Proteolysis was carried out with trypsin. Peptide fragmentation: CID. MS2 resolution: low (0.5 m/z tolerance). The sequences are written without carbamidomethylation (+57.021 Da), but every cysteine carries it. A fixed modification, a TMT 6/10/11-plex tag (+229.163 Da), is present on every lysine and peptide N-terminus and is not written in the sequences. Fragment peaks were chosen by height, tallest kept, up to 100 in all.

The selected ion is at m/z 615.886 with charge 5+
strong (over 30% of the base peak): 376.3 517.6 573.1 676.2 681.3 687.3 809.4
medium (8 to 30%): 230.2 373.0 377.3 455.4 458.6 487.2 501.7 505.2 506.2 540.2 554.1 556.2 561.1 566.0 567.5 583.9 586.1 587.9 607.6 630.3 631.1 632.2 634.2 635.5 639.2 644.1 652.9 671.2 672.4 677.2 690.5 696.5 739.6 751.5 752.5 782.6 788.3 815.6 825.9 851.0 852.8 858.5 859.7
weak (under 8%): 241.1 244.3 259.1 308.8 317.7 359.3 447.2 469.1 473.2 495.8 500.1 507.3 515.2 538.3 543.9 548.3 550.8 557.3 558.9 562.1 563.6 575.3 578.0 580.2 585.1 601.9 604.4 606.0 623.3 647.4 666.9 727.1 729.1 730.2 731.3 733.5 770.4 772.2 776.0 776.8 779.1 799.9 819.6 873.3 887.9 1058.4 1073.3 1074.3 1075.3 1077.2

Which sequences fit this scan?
{"ESDDKPEIEDVGS[Phospho]DEEEEEK": 0.99}

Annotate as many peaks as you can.
376.3 y(1)
377.3 y(1) M+1
487.2 y(2)-18
505.2 y(2)
517.6 b(5)(2+)
561.1 b(3)
562.1 b(3) M+1
566.0 b(6)(2+)
630.3 b(7)(2+)
634.2 y(3)
676.2 b(4)
677.2 b(4) M+1
681.3 y(10)-98(2+) or y(9)(2+)
687.3 b(8)(2+)
730.2 y(10)(2+)
751.5 b(9)(2+)
858.5 b(11)(2+)

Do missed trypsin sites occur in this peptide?
None were missed.